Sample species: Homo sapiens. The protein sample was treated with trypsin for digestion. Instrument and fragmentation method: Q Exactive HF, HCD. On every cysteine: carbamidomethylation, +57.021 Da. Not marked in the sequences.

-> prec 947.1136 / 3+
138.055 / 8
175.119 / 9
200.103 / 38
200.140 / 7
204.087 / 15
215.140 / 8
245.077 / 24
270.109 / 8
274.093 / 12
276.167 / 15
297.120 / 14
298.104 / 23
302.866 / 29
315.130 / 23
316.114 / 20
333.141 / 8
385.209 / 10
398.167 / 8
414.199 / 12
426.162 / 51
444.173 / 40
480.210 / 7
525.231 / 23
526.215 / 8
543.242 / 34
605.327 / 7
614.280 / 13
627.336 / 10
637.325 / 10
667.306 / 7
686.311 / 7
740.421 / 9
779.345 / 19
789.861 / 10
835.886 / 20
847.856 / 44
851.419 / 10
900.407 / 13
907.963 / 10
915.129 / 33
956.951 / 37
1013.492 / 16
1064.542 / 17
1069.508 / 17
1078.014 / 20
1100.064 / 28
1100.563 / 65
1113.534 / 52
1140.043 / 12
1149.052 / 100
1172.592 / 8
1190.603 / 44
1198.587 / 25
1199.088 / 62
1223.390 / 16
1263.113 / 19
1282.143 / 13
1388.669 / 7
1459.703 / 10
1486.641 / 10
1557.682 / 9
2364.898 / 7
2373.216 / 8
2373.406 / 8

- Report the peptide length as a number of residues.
  26 residues.

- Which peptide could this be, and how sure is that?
  * EDAQVAAEILEIADT[+79.9663]PSGDKTSLETR (confidence 98%)

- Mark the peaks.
  y21++ = 1149.05 | y21-H3PO4++ iso1 = 1100.56 | y22++ iso1 = 1199.09 | y20++ = 1113.53 | b4-H2O = 426.16 | y11 = 1190.60 | b4 = 444.17 | int AQ = 200.10 | y17++ = 956.95 | b5 = 543.24 | y21-H3PO4++ = 1100.06 | y22++ = 1198.59 | b2 = 245.08 | int DAQ = 315.13 | b3-H2O = 298.10 | b5-H2O = 525.23 | y15++ = 835.89 | y19++ = 1078.01 | b3 = 316.11 | y14++ = 779.35 | y19-NH3++ = 1069.51 | y20-H3PO4++ = 1064.54 | y18++ = 1013.49 | y2 = 276.17 | b6 = 614.28 | y16++ = 900.41 | y21-H2O++ = 1140.04 | int DAQV = 414.20 | int AAEI = 385.21 | y16-H3PO4++ = 851.42 | y14-H3PO4 = 1459.70 | y17-H3PO4++ = 907.96 | y13 = 1486.64 | y12-H3PO4++ = 637.33 | y14 = 1557.68 | y1 = 175.12 | y11-H2O = 1172.59 | b5-NH3 = 526.22 | b7-H2O = 667.31 | y12++ = 686.31 | y5 = 605.33 | y13-H3PO4 = 1388.67